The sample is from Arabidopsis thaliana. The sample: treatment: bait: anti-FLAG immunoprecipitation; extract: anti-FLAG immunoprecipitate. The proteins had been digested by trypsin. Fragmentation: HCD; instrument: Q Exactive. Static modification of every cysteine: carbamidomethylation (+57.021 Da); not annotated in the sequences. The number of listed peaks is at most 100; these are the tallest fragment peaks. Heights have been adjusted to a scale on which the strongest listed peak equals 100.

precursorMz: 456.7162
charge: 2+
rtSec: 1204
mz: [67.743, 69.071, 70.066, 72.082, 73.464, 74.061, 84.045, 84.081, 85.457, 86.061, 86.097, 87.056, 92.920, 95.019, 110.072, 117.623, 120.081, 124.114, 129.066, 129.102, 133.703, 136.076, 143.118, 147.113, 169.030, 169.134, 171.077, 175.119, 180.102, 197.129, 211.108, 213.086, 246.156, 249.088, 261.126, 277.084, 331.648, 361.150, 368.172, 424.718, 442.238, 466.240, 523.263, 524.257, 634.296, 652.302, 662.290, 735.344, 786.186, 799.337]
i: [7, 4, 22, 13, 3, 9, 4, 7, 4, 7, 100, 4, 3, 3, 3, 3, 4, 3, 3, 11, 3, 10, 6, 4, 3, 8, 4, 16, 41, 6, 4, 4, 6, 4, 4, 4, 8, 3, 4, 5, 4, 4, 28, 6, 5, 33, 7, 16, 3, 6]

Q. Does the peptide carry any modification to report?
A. Yes, oxidation on M2.

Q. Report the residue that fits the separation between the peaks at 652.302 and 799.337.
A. The peaks are 147.035 apart, matching methionine (M) with oxidation with residue mass 147.035.

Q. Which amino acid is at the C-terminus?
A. The residue is arginine (R).

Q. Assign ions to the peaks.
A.
* 84.05 = imm(E-H2O)
* 86.10 = imm(L/I)
* 136.08 = imm(Y)
* 175.12 = y1
* 197.13 = b2-CH4SO
* 246.16 = y2
* 249.09 = int M(+15.99)E-CO
* 261.13 = b2
* 277.08 = int M(+15.99)E
* 424.72 = precursor-CH4SO(2+)
* 466.24 = y4
* 523.26 = y5
* 634.30 = y6-H2O
* 652.30 = y6
* 735.34 = y7-CH4SO
* 799.34 = y7

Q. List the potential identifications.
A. IM(+15.99)EGGYAR
Reliability: 99%

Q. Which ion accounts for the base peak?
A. Peak at m/z 86.097, assigned imm(L/I): the immonium ion of leucine or isoleucine.

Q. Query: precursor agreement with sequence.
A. With a calculated m/z of 456.7158, the error comes to +0.8 ppm.